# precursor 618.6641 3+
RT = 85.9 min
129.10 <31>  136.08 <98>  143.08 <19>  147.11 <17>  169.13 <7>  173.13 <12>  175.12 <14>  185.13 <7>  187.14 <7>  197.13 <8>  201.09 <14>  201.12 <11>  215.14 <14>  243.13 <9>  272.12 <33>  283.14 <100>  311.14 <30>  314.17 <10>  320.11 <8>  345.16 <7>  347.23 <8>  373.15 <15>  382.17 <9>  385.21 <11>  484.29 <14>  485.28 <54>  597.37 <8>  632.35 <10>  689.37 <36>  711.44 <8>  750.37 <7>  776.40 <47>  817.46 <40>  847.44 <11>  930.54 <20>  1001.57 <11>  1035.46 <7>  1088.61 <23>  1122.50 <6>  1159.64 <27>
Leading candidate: FYAAEIASALGYLHSIK
How sure: high
Modifications: none
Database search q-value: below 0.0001
Protein: Serine/threonine-protein kinase Sgk3 (SGK3, Q96BR1)
Protein's organism: Homo sapiens
Precursor neutral mass: 1852.970 Da
Order taken from the database: F1-Y2, A4-I6, G11-Y12, S15-I16
Peak labels:
* 283.14 = a2
* 136.08 = immonium Y
* 817.46 = y7
* 272.12 = AAE internal
* 129.10 = y1-H2O
* 311.14 = b2
* 1159.64 = y11
* 1088.61 = y10
* 930.54 = y8
* 143.08 = AA internal
* 147.11 = y1
* 484.29 = y4
* 215.14 = EI-CO internal
* 201.09 = AE internal
* 173.13 = SI-CO internal
* 201.12 = SI internal
* 1001.57 = y9
* 385.21 = AAEI internal
* 314.17 = AEI internal
* 243.13 = EI internal
* 382.17 = b3
* 597.37 = y5
* 347.23 = y3
* 185.13 = IA internal

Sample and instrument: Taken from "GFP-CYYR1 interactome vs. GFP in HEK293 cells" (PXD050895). The sample derives from Homo sapiens. The sample: strain: HEK293; material: cell lysate; extract: GFP-Trap affinity pull-down. Cleaved with trypsin. Spectra were recorded on Q Exactive HF-X using HCD fragmentation.